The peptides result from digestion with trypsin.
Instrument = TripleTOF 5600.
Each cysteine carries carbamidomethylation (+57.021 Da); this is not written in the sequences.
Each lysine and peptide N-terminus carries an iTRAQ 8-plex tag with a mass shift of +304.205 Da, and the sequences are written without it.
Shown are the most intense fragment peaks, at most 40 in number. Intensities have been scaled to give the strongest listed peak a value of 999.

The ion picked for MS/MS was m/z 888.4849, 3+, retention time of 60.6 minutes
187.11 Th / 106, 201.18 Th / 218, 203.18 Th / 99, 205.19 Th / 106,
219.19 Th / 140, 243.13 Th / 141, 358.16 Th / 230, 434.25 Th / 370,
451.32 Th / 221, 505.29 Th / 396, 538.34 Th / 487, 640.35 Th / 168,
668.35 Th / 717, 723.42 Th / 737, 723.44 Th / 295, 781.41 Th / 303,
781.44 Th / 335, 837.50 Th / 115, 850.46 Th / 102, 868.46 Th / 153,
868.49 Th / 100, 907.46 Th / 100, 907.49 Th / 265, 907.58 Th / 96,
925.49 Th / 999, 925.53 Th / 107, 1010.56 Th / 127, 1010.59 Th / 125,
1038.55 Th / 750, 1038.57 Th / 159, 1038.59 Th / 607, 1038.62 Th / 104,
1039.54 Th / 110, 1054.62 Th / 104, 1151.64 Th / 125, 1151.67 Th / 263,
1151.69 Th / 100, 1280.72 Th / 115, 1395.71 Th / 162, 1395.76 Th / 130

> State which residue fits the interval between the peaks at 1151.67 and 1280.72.
A difference of 129.05 is observed; it matches glutamate (E), residue mass 129.04.

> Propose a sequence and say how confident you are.
EAYLSGLLEDVDFALGQSK (0.99)

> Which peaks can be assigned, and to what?
- int(LE), 243.13
- int(LED), 358.16
- b1, 434.25
- y1, 451.32
- b2, 505.29
- a3, 640.35
- b3, 668.35
- y4, 723.44
- b4, 781.44
- b5-H2O, 850.46
- b5, 868.46
- b6-H2O, 907.49
- b6, 925.49
- b7, 1038.57
- y7, 1054.62
- y8-H2O, 1151.64
- b8, 1151.67
- b9, 1280.72
- b10, 1395.71

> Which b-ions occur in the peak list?
b1, b2, b3, b4, b5, b6, b7, b8, b9 and b10.

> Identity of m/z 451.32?
m/z 451.32 is labelled y1, which refers to the last residue (K), charge 1+.

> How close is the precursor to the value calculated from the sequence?
The error is +0.5 ppm, given a calculated m/z of 888.4845.

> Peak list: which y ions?
y1, y4 and y7.